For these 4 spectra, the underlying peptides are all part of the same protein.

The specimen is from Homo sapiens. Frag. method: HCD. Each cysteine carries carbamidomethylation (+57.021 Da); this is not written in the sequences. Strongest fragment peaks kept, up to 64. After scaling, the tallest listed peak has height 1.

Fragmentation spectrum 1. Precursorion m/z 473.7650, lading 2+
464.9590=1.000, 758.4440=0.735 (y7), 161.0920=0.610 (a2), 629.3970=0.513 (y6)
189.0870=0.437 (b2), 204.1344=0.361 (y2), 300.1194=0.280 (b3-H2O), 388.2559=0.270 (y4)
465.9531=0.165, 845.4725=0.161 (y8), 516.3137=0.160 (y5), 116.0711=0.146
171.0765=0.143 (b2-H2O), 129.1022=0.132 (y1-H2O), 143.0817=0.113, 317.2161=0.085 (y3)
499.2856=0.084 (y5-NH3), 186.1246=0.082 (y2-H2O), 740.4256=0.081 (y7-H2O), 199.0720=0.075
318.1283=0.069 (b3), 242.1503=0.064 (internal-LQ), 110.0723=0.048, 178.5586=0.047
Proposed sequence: TSELQALGK (99%)

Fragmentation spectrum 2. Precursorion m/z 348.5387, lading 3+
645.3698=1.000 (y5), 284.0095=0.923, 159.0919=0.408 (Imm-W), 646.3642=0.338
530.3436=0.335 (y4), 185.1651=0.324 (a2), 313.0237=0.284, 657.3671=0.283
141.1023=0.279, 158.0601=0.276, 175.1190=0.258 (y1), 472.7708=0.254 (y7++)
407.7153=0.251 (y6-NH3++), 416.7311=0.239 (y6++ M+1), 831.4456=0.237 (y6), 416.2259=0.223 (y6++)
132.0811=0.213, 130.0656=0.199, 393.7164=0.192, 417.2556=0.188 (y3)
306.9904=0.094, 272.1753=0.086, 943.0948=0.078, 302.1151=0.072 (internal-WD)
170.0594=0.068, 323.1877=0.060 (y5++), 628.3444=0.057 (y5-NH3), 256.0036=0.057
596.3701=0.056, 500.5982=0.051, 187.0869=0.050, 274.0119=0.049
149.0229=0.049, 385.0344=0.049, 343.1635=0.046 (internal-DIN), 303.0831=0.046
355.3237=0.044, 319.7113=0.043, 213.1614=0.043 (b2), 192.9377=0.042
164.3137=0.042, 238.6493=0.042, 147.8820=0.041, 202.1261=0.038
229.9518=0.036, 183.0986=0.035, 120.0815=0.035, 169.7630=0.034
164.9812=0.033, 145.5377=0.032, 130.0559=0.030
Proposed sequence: VLWDINKR (99%)

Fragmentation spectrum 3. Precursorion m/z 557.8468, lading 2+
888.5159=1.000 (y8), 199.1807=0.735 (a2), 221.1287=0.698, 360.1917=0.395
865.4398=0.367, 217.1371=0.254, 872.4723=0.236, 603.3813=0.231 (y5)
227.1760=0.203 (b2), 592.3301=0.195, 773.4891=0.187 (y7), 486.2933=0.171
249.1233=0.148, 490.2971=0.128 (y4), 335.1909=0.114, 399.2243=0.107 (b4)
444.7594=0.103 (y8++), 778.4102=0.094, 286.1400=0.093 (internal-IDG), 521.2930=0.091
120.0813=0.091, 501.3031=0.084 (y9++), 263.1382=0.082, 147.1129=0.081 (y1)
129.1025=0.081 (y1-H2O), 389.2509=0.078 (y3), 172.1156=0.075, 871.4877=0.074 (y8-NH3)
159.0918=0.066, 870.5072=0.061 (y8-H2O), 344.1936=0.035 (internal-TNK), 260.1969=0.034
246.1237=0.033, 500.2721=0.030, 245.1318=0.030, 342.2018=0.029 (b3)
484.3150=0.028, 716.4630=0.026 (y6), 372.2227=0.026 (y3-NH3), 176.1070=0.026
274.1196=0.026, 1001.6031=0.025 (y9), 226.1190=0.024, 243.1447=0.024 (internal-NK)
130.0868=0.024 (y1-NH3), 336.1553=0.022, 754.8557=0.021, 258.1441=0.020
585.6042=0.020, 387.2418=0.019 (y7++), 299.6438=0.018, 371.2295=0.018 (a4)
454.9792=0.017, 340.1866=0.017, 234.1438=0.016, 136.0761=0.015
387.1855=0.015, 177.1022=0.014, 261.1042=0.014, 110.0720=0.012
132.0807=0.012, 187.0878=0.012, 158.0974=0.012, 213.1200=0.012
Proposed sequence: LIDGILTNKK (99%)

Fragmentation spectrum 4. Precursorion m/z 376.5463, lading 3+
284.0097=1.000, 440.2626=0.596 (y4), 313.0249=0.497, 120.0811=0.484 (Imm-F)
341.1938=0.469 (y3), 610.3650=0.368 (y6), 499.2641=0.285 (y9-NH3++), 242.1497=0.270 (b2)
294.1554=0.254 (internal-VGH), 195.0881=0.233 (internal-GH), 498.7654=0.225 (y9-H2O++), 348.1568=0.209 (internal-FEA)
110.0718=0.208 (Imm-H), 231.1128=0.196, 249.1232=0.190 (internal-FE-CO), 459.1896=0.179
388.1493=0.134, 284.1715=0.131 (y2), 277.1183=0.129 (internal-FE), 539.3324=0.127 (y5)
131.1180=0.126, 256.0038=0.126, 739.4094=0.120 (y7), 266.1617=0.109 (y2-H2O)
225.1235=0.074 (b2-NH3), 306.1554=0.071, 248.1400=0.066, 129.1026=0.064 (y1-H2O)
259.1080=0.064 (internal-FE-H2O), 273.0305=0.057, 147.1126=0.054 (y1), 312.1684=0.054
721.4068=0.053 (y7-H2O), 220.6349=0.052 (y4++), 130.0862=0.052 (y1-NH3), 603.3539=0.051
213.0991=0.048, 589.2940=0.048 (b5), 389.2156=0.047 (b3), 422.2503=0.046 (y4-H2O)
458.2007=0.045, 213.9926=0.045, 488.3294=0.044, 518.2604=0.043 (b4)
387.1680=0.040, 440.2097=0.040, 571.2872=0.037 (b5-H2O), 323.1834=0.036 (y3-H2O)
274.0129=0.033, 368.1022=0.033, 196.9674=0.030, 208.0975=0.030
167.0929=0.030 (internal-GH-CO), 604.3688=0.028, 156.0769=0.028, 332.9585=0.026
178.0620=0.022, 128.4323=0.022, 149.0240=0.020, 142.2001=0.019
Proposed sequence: IQFEAVVGHK (99%)

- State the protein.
  17-beta-hydroxysteroid dehydrogenase 13 (HSD17B13, Q7Z5P4).

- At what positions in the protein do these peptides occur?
  VLWDINKR (64-71), TSELQALGK (200-208), LIDGILTNKK (246-255), IQFEAVVGHK (287-296).

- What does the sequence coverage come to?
  Sequence coverage: 37/300 residues, 12%.